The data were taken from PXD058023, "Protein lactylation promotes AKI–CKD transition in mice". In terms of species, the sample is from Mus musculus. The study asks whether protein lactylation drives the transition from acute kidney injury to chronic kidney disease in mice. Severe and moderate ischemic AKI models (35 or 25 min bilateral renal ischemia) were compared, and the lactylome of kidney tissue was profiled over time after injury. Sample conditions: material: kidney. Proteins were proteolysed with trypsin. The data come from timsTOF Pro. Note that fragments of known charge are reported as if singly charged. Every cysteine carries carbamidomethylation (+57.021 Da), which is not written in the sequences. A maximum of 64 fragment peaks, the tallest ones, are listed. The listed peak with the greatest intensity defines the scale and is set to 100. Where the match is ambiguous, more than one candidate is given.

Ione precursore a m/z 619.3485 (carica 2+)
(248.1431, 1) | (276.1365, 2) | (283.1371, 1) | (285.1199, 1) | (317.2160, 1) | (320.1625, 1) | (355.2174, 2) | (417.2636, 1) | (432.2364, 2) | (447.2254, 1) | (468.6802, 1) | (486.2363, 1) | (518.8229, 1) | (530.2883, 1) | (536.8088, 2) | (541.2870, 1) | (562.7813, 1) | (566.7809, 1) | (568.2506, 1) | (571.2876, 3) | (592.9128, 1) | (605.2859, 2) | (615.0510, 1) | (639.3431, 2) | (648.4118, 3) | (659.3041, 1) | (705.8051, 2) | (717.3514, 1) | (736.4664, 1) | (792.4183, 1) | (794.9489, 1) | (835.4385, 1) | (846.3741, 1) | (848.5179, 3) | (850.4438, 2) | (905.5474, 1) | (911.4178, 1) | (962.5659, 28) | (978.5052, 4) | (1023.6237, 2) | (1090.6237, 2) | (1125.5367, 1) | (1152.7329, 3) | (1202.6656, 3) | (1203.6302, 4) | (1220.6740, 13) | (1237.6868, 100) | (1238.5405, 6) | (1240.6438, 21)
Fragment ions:
648.41: y6
848.52: y7
905.55: y8
962.57: y9
1090.62: y10
276.14: b2
978.51: b9
248.14: a2
1237.69: precursor
Top candidate: FQGGK[+72.0211]AFGLLK (high)
Mods: lactylation on K5; Calculated mass: 1236.6867 Da; Mass error: -3.4 ppm; Neutral mass: 1236.682 Da; Order not shown by the fragments: A6-L9, L10-K11